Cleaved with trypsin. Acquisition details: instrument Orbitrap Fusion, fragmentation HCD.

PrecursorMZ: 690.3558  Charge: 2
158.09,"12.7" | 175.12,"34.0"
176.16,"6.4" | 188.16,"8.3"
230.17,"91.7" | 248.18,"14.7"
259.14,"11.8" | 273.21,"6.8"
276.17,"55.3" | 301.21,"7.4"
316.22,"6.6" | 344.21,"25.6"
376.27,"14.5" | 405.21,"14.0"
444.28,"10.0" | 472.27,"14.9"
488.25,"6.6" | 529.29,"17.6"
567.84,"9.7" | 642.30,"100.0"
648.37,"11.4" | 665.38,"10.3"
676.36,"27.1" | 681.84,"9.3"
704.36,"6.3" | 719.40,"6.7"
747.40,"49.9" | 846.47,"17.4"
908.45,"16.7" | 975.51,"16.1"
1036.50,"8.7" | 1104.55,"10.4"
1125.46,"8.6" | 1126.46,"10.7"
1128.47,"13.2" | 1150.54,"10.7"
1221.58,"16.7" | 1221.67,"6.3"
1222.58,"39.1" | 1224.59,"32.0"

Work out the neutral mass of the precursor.
Taking the proton mass 1.00728 off the m/z and then multiplying by 2 gives 1378.697 Da.

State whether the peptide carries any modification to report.
Yes, report a TMT 6/10/11-plex tag on the N-terminus.

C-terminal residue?
R, arginine.

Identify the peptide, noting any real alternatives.
(tmt)-NQGFAVEETR
Match confidence: very strong, 99%
Lower-ranked matches: none

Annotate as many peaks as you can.
230.17 -> whole tag | 276.17 -> y2 | 747.40 -> b5 | 175.12 -> y1 | 676.36 -> b4 | 344.21 -> b1 | 529.29 -> b3 | 846.47 -> b6 | 908.45 -> y8 | 975.51 -> b7 | 472.27 -> b2 | 405.21 -> y3 | 158.09 -> y1-NH3 | 259.14 -> y2-NH3 | 648.37 -> a4 | 1104.55 -> b8 | 444.28 -> a2 | 681.84 -> p-NH3++ | 1036.50 -> y9 | 719.40 -> a5 | 316.22 -> a1 | 704.36 -> y6

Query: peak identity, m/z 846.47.
Peak m/z 846.47 -> b6: the first 6 residues (NQGFAV), charge 1+.